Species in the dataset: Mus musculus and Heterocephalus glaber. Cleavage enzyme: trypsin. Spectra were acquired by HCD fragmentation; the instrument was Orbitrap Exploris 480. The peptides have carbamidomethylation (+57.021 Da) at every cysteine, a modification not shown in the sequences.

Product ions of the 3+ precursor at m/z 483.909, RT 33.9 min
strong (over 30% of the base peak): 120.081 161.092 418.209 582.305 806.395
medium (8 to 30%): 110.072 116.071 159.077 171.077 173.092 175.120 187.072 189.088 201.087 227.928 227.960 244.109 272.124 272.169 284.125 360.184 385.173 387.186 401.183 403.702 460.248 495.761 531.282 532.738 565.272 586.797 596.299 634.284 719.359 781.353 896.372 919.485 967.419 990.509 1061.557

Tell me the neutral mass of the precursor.
The value is 1448.705 Da, the product of (m/z − 1.00728) and 3.

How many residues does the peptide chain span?
Residue count: 13.

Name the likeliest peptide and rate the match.
1. TSAEAALSHPYFR, 99%

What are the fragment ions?
110.07 (imm(H)), 120.08 (imm(F)), 159.08 (int SA), 161.09 (a2), 171.08 (b2-H2O), 173.09 (int AE-CO), 175.12 (y1), 189.09 (b2), 201.09 (int AE), 272.12 (int AEA), 360.18 (y5^2), 403.70 (y6^2), 460.25 (y7^2), 495.76 (y8^2), 531.28 (y9^2), 565.27 (y4-NH3), 582.31 (y4), 586.80 (y10-H2O^2), 719.36 (y5), 806.40 (y6), 919.49 (y7), 990.51 (y8), 1061.56 (y9)

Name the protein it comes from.
cyclin-dependent kinase (Cdk18, A0AAX6PWY4, Heterocephalus glaber), residues 447 to 459; number of other genes with the same peptide: 1.

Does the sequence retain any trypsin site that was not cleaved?
Zero missed sites.

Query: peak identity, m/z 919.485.
That peak, m/z 919.485, is y7: the last 7 residues (LSHPYFR), charge 1+.

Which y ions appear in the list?
y1, y4, y5, y6, y7, y8 and y9.